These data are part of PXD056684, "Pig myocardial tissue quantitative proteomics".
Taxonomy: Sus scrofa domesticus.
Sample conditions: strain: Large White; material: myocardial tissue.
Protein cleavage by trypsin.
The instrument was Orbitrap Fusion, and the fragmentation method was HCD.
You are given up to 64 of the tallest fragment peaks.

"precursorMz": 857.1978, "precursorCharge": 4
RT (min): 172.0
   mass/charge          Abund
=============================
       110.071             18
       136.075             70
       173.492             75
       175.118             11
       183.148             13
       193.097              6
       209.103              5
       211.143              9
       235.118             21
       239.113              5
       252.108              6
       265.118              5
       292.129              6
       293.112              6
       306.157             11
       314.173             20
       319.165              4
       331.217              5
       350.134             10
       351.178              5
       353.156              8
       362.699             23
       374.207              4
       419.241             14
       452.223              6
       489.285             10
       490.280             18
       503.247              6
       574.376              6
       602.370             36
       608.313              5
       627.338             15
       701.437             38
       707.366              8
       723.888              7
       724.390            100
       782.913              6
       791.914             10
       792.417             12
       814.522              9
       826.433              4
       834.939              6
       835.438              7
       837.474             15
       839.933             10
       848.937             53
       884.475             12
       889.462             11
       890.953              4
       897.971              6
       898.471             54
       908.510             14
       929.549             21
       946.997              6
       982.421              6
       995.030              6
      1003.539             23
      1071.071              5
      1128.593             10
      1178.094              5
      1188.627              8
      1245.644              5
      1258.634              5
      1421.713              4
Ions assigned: {"175.118": "y1", "306.157": "y2", "419.241": "y3", "490.280": "y4", "627.338": "y5", "314.173": "y5^2", "724.390": "y6", "362.699": "y6^2", "837.474": "y7", "908.510": "y8", "1128.593": "y10", "331.217": "b1", "489.285": "b3", "602.370": "b4", "701.437": "b5", "814.522": "b6", "929.549": "b7", "1188.627": "b10", "1245.644": "b11", "791.914": "b14^2", "848.937": "b15^2", "898.471": "b16^2", "946.997": "b17^2", "1003.539": "b18^2", "1178.094": "b21^2", "707.366": "y6-NH3", "782.913": "b14-H2O^2", "839.933": "b15-H2O^2", "889.462": "b16-H2O^2", "995.030": "b18-NH3^2", "574.376": "a4", "183.148": "internal-PI-CO", "209.103": "internal-HA", "211.143": "internal-PI", "235.118": "internal-PH", "239.113": "internal-TH", "252.108": "internal-HN", "265.118": "internal-YE-CO", "292.129": "internal-GYA", "293.112": "internal-YE", "350.134": "internal-YEG", "351.178": "internal-HNV", "353.156": "internal-THN", "374.207": "internal-PIY", "452.223": "internal-VTHN", "503.247": "internal-PIYE", "110.071": "imm H", "136.075": "imm Y", "792.417": "b14^2 M+1"}
Candidates:
1. (tmt)-TTGIVLDSGDGVTHNVPIYEGYALPHAIMR (0.99)
Theoretical neutral mass: 3424.7652 Da | Precursor mass error: -0.9 ppm | Bonds covered: 23 of 29 | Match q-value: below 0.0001 | Measured neutral mass: 3424.762 Da | Residues whose order the peaks leave open: T2-G3, S8-D10, V12-H14, Y19-E20